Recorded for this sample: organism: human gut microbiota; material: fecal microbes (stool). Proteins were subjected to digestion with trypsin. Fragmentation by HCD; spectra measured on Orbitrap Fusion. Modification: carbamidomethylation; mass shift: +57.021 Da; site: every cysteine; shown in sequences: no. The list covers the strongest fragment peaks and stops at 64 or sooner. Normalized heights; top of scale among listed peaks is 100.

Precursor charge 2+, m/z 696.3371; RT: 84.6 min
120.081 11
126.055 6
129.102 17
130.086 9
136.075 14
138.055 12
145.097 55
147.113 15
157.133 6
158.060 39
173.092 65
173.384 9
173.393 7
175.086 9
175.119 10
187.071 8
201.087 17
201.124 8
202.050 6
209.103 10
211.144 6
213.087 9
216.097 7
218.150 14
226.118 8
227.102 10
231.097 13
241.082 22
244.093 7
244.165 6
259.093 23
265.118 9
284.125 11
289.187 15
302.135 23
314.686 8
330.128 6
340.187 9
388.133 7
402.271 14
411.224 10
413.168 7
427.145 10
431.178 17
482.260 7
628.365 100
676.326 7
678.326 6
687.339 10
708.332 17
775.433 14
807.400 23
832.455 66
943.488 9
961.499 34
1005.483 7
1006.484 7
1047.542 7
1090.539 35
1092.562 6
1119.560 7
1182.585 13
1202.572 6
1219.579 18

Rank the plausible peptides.
1. TAEEEGFPELAAK: 99%

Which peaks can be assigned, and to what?
120.081 -> F immonium, 129.102 -> y1-H2O, 130.086 -> y1-NH3, 145.097 -> a2, 147.113 -> y1, 173.092 -> b2, 187.071 -> int EG, 201.087 -> int AE, 201.124 -> y2-NH3, 218.150 -> y2, 227.102 -> int PE, 231.097 -> int EE-CO, 241.082 -> int EE-H2O, 259.093 -> int EE, 284.125 -> b3-H2O, 289.187 -> y3, 302.135 -> b3, 314.686 -> y6²⁺, 330.128 -> int AEE, 340.187 -> int PEL, 388.133 -> int EEE, 402.271 -> y4, 411.224 -> int PELA, 413.168 -> b4-H2O, 431.178 -> b4, 482.260 -> int PELAA, 628.365 -> y6, 775.433 -> y7, 832.455 -> y8, 943.488 -> y9-H2O, 961.499 -> y9, 1090.539 -> y10, 1219.579 -> y11

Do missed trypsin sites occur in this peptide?
None were missed.